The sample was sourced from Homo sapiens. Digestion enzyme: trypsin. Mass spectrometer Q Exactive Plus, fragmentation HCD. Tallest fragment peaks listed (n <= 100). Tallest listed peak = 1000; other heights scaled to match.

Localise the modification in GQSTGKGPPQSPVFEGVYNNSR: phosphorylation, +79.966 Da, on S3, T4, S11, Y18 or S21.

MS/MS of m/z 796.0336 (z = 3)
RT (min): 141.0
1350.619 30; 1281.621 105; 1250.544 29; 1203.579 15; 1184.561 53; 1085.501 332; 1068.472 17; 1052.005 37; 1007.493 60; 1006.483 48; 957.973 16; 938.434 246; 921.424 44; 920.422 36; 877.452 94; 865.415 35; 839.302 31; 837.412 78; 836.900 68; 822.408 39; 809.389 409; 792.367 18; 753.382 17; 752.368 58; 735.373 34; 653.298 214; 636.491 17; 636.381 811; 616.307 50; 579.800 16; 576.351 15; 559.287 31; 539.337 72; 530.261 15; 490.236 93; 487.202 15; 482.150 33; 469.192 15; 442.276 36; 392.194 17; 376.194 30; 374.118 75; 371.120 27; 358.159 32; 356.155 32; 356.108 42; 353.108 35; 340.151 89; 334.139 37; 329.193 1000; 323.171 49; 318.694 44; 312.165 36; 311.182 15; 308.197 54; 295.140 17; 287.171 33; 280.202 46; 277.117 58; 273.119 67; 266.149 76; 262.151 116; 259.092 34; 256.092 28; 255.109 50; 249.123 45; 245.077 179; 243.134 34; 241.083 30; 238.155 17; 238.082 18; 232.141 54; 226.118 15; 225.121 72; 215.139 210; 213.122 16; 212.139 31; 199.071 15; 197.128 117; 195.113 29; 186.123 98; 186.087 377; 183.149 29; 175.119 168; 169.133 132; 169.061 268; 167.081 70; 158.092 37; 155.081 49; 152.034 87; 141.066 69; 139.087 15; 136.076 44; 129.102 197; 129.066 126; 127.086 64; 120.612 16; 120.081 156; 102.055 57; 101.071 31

S11 bears the modification, and the peptide is GQSTGKGPPQS(ph)PVFEGVYNNSR. What is seen for b6 at 559.287 and b7 at 616.307 fits S11 and does not fit T4. Looking at y7 at 809.389, y8 at 938.434 and y9 at 1085.501, the match is with S11, not with Y18. b3 at 273.119, b6 at 559.287 and b7 at 616.307 can be matched with the modification on S11, but not with it on S3.

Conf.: 99%
Identified fragments: 101.071: imm Q | 102.055: imm E | 120.081: imm F | 136.076: imm Y | 158.092: a2 | 169.061: b2-NH3 | 175.119: y1 | 186.087: b2 | 255.109: b3-H2O | 256.092: b3-NH3 | 262.151: y2 | 273.119: b3 | 287.171: internal TGK | 323.171: internal PPQ | 334.139: internal FEG | 356.155: b4-H2O | 376.194: y3 | 490.236: y4 | 530.261: internal PVFEG | 559.287: b6 | 616.307: b7 | 653.298: y5 | 752.368: y6 | 792.367: y7-NH3 | 809.389: y7 | 836.900: y15-H3PO4²⁺ | 865.415: y16-H3PO4²⁺ | 920.422: y8-H2O | 938.434: y8 | 957.973: y18-H3PO4²⁺ | 1007.493: b11-H3PO4 | 1068.472: y9-NH3 | 1085.501: y9 | 1184.561: y10 | 1281.621: y11